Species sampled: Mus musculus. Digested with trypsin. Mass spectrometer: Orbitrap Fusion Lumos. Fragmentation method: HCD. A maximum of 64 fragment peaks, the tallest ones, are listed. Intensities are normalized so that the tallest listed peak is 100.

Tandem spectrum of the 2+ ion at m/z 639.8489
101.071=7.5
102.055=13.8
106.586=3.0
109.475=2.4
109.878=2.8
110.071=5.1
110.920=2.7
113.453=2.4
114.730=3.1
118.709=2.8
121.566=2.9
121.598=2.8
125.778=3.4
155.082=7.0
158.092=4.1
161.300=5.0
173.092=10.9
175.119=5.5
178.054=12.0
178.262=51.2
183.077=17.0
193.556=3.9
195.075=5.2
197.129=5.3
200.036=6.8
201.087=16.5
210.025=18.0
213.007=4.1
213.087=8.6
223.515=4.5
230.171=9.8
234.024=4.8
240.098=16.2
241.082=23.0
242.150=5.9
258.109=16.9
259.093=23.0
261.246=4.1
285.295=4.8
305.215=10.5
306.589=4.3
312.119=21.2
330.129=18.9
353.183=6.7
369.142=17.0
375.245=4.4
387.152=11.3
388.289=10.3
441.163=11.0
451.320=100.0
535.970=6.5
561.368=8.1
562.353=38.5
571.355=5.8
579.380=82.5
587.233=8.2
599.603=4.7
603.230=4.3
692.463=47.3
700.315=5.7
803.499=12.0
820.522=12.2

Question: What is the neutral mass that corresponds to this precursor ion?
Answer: By the relation M = (m/z − 1.00728) × 2, M is 1277.683 Da.

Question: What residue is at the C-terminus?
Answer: K, that is, lysine.

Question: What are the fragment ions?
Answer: y1 +K[+304.2071] (451.320), y2 +Q (579.380), y3 +L (692.463), y4 +Q (820.522), b2 +EA (201.087), b3 +E (330.129), b5 +EQ (587.233), b6 +L (700.315), y2-H2O (561.368), y2-NH3 (562.353), y4-NH3 (803.499), b2-H2O (183.077), b3-H2O (312.119), b4-H2O (441.163), a1 (102.055), a2 (173.092), EQ-H2O internal (240.098), EE-H2O internal (241.082), QL internal (242.150), EQ internal (258.109), EE internal (259.093), EEQ-H2O internal (369.142), EEQ internal (387.152), imm Q (101.071), tag ion (305.215)

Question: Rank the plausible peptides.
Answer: {"EAEEQLQK[+304.2071]": "secure, 99%"}

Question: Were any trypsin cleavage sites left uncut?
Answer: None present.